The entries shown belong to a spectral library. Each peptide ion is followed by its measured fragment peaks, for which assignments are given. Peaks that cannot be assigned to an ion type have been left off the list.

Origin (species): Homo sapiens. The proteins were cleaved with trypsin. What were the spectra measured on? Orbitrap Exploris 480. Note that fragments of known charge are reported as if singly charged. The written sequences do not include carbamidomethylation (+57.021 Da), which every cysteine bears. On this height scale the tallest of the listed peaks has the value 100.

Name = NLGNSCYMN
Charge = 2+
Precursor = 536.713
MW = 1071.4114
mass/charge	abundance	ion
116.034	2.8	y1-17
133.061	100.0	y1
136.076	31.7	immonium Y
200.139	19.1	a2
228.134	9.3	b2
247.075	4.9	y2-17
248.070	2.6	internal SC
264.101	16.0	y2
285.154	2.8	b3
324.101	3.4	internal CY
399.196	4.7	b4
411.131	2.7	internal SCY
419.137	1.4	internal GNSC
427.164	1.5	y3
455.142	1.4	internal CYM
468.219	1.2	b5-18
469.199	2.3	b5-17
486.231	3.6	b5
628.247	3.3	b6-18
629.236	7.8	b6-17
646.263	6.0	b6
781.328	1.4	a7
791.314	2.1	b7-18
792.298	15.9	b7-17
809.319	8.7	b7
923.335	3.8	b8-17
//
Probability correct: 99%